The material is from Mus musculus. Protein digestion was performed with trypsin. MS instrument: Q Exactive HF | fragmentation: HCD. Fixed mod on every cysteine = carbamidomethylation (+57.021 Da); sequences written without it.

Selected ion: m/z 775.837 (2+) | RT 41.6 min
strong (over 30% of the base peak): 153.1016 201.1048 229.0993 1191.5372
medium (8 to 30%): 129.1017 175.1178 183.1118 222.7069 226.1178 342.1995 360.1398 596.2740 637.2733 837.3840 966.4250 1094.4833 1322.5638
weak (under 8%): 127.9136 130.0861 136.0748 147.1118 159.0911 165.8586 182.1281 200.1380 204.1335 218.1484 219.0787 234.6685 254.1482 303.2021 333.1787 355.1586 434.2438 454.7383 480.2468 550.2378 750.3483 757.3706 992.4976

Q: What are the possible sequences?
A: PMMPQESLSGTGCR
P(correct): 0.99

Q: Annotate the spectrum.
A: 175.1178 y1; 201.1048 a2; 226.1178 int. PQ; 229.0993 b2; 355.1586 int. PQE; 360.1398 b3; 550.2378 y5; 596.2740 y11++; 637.2733 y6; 750.3483 y7; 837.3840 y8; 966.4250 y9; 1094.4833 y10; 1191.5372 y11; 1322.5638 y12

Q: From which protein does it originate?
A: Protein PRRC2B (Prrc2b, Q7TPM1), residues 724 to 737.

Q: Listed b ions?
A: b2 and b3.

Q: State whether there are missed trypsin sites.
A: Count: 0.